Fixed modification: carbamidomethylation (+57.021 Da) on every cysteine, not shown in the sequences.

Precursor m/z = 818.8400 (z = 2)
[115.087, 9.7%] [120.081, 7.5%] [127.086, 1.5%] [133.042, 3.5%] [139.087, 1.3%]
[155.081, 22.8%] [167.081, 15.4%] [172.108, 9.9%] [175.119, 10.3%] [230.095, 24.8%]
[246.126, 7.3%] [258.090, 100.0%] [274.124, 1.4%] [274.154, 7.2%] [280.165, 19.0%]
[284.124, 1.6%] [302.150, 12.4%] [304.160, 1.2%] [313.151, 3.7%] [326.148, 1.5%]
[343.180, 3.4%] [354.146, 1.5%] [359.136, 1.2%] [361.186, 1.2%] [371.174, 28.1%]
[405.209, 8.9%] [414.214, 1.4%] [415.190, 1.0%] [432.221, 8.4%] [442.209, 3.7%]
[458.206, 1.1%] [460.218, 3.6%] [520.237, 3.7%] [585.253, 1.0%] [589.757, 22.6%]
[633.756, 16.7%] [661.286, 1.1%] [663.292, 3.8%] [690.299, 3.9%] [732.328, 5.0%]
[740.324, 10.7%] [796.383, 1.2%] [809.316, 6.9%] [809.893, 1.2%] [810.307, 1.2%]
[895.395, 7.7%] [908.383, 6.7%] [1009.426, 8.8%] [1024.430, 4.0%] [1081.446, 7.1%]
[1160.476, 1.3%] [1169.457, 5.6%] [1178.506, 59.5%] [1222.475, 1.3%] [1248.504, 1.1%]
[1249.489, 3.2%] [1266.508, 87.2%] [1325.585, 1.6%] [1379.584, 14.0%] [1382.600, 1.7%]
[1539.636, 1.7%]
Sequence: PCLPCTVCEDTER - 99%
Modified residues: only the fixed ones | Chemical formula: C64H105N19O25S3 | Theoretical neutral mass: 1635.6691 Da | Error: -2.2 ppm | Bonds covered: 11 of 12 | Protein match: Tumor necrosis factor receptor superfamily member 16 (NGFR, P08138) | Protein positions: 163-175 | Protein's organism: Homo sapiens
Matched peaks: 258.09: b2+, 1266.51: y10+, 371.17: b3+, 230.10: a2+, 633.76: y10++, 1379.58: y11+, 175.12: y1+, 405.21: y3+, 1009.43: y8+, 246.13: int CL-CO, 809.32: y6+, 908.38: y7+, 1169.46: y9+, 690.30: y11++, 520.24: y4+, 133.04: imm(C(cam)), 343.18: a3+, 1249.49: y10-NH3+, 1539.64: y12+, 274.12: int CL, 304.16: y2+, 359.14: int PCT, 458.21: int PCTV, 1248.50: y10-H2O+

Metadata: organism=Homo sapiens. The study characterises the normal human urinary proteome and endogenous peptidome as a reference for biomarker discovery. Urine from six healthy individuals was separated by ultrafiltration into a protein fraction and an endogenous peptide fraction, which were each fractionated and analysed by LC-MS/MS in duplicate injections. Experimental condition: material: urine; clinical group: healthy; extract: protein fraction (ultrafiltration retentate, digested); fraction: fraction 3-5; method: LC-MS/MS, Q Exactive. The fragmentation method was HCD.